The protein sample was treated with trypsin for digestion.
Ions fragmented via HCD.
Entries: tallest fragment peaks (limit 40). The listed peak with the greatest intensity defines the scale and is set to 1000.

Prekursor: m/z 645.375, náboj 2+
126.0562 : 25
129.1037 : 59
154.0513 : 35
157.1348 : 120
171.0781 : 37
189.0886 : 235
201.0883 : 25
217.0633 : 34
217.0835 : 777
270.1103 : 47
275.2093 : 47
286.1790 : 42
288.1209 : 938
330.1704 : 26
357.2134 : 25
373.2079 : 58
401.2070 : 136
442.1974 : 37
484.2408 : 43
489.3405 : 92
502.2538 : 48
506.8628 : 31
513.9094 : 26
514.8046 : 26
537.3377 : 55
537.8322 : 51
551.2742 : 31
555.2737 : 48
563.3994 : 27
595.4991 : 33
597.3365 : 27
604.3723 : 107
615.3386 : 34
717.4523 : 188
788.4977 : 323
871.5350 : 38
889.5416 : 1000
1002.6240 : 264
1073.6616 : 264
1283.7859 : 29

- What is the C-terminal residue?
  K (lysine).

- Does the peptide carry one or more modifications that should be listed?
  No modifications to list.

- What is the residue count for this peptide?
  It contains 12 residues.

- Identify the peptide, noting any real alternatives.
  SEAITALDTLKK
ID confidence: confident, 99%
Lower-ranked matches: nothing close

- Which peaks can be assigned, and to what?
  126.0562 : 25 ?
129.1037 : 59 y1-H2O
154.0513 : 35 ?
157.1348 : 120 ?
171.0781 : 37 ?
189.0886 : 235 a2
201.0883 : 25 int(EA)
217.0633 : 34 ?
217.0835 : 777 b2
270.1103 : 47 b3-H2O
275.2093 : 47 y2
286.1790 : 42 int(AIT)
288.1209 : 938 b3
330.1704 : 26 int(LDT)
357.2134 : 25 int(AITA)
373.2079 : 58 a4
401.2070 : 136 b4
442.1974 : 37 ?
484.2408 : 43 b5-H2O
489.3405 : 92 y4
502.2538 : 48 b5
506.8628 : 31 ?
513.9094 : 26 ?
514.8046 : 26 ?
537.3377 : 55 y10++
537.8322 : 51 ?
551.2742 : 31 ?
555.2737 : 48 b6-H2O
563.3994 : 27 ?
595.4991 : 33 ?
597.3365 : 27 ?
604.3723 : 107 y5
615.3386 : 34 ?
717.4523 : 188 y6
788.4977 : 323 y7
871.5350 : 38 y8-H2O
889.5416 : 1000 y8
1002.6240 : 264 y9
1073.6616 : 264 y10
1283.7859 : 29 ?

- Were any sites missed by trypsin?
  1, C-terminal to K11.

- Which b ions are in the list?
  b2, b3, b4 and b5.